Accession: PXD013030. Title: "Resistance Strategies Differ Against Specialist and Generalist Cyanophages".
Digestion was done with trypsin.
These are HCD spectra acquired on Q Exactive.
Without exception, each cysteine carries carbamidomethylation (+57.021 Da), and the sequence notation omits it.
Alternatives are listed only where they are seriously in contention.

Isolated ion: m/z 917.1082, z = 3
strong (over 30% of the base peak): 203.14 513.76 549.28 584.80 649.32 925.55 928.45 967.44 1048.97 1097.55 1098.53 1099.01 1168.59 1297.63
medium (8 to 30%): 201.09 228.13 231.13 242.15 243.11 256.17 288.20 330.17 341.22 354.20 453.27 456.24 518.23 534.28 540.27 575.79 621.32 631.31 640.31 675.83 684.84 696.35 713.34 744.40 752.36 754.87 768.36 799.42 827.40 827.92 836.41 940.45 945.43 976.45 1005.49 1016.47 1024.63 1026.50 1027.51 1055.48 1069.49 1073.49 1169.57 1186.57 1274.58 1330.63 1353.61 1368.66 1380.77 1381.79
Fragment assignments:
203.14 y2
631.31 b6
518.23 b5
256.17 y3-H2O
744.40 b7
1274.58 b13
Best candidate: (+42.01)-TVAM(+15.99)GLLTGDDAAEAGTYFDYVVGALA (prob. 30%); or other (prob. 70%)
Observed mass: 2748.303 Da